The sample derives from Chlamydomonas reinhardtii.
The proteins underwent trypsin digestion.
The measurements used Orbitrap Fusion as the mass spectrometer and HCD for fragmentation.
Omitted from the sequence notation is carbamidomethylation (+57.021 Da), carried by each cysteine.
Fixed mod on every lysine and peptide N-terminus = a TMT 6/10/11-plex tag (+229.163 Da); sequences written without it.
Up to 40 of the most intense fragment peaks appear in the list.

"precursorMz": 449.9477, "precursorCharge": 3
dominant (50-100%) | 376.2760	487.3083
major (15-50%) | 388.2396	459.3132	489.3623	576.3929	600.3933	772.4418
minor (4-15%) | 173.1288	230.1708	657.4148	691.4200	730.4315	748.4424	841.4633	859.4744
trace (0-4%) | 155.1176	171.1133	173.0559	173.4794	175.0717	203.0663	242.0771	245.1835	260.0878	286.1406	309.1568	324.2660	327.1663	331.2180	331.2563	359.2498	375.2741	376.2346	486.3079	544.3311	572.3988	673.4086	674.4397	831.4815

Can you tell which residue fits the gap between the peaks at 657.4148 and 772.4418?
The difference is 115.0270, which corresponds to aspartate (D), residue mass 115.0269.

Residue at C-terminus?
It is lysine (K).

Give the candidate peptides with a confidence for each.
TGVLGDSIK
Confidence in the match: near certain
Close rivals: -

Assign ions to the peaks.
171.11 -> LG internal | 173.06 -> GD internal | 175.07 -> DS-CO internal | 203.07 -> DS internal | 230.17 -> tag ion | 242.08 -> GDS-H2O internal | 245.18 -> y2²⁺ | 260.09 -> GDS internal | 286.14 -> LGD internal | 331.22 -> b1 | 359.25 -> y1-NH3 | 376.28 -> y1 | 388.24 -> b2 | 459.31 -> a3 | 487.31 -> b3 | 489.36 -> y2 | 572.40 -> a4 | 576.39 -> y3 | 600.39 -> b4 | 657.41 -> b5 | 673.41 -> y4-H2O | 691.42 -> y4 | 730.43 -> y5-H2O | 748.44 -> y5 | 772.44 -> b6 | 831.48 -> a7 | 841.46 -> b7-H2O | 859.47 -> b7